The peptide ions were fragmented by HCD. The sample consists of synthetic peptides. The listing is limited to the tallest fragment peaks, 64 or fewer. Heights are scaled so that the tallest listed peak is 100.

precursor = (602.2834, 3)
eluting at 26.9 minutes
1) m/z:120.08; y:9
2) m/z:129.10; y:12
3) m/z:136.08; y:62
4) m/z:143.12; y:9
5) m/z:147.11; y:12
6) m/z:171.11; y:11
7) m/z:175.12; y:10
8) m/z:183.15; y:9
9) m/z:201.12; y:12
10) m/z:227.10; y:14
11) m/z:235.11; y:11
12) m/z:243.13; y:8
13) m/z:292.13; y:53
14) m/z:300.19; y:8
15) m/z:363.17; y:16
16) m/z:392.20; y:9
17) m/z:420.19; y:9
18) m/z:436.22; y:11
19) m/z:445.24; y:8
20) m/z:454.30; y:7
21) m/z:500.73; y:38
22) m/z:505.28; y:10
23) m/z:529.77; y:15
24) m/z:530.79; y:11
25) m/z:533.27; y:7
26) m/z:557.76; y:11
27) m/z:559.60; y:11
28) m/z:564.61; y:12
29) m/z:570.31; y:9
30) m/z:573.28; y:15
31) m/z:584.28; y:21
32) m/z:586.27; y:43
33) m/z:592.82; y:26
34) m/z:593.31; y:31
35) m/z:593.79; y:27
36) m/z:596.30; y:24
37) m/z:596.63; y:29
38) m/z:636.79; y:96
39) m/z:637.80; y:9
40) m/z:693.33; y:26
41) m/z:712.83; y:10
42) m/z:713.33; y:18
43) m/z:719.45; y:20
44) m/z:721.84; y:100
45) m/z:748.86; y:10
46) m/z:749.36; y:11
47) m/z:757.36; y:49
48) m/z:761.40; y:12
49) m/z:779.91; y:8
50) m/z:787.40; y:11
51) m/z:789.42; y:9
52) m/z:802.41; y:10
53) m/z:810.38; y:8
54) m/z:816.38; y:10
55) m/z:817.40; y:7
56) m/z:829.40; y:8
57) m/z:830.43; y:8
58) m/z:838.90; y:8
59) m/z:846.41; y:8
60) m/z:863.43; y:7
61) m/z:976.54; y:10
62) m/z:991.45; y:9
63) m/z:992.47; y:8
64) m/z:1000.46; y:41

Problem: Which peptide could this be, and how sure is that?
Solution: GAYAGITGNPSGWHSSSR, probability 99%

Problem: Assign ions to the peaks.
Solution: 721.84 is y14²⁺; 636.79 is y12²⁺; 136.08 is imm Y; 292.13 is b3; 757.36 is y15²⁺; 586.27 is y11²⁺; 1000.46 is y9; 500.73 is y9²⁺; 693.33 is y13²⁺; 713.33 is y14-NH3²⁺; 363.17 is b4; 573.28 is y5; 749.36 is y15-NH3²⁺ iso1; 171.11 is internal GI; 235.11 is internal AY; 436.22 is y4; 557.76 is y10²⁺; 175.12 is y1; 712.83 is y14-H2O²⁺; 505.28 is a6; 748.86 is y15-NH3²⁺; 816.38 is y7; 143.12 is internal GI-CO; 420.19 is b5; 392.20 is a5; 838.90 is y16²⁺; 533.27 is b6